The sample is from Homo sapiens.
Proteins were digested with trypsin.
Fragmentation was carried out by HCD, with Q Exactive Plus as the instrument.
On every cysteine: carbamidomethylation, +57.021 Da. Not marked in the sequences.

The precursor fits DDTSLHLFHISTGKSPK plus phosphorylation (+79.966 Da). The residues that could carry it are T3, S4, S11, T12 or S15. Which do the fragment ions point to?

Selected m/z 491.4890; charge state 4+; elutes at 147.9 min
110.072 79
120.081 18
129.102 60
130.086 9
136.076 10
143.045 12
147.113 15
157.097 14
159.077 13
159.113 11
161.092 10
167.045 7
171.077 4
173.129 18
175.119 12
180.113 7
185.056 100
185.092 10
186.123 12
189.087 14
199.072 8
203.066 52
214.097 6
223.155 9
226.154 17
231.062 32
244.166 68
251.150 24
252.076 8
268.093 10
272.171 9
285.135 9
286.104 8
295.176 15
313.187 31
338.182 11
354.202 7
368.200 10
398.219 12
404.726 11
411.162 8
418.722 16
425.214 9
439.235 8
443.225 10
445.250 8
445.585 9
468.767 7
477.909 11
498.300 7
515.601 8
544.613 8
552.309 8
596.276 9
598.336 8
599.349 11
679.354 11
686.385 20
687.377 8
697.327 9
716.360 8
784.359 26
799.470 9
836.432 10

S15 fits y3 at 411.162 and y5 at 596.276; the alternative, T12, fails to. The ion evidence from y3 at 411.162, y5 at 596.276 and y6 at 697.327 matches a modified S15 and not a modification on S11. There is a fit between y12+++ at 477.909, y6 at 697.327 and y7 at 784.359 and S15, and none between y12+++ at 477.909, y6 at 697.327 and y7 at 784.359 and S4. The modification sits at S15, so the peptide is DDTSLHLFHISTGKS(+79.97)PK.

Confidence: 99%
Assigned peaks:
147.113  y1
244.166  y2
411.162  y3
596.276  y5
697.327  y6
784.359  y7
716.360  y12++
477.909  y12+++
515.601  y13+++
544.613  y14+++
231.062  b2
129.102  y1-H2O
130.086  y1-NH3
226.154  y2-H2O
313.187  y3-H3PO4
157.097  y3-H3PO4++
498.300  y5-H3PO4
599.349  y6-H3PO4
686.385  y7-H3PO4
799.470  y8-H3PO4
468.767  y9-H3PO4++
203.066  a2
159.077  internal TG
161.092  internal TS-CO
171.077  internal TS-H2O
186.123  internal GK
189.087  internal TS
223.155  internal LH-CO
251.150  internal LH
285.135  internal FH
338.182  internal SLH
398.219  internal HLF
110.072  imm H
120.081  imm F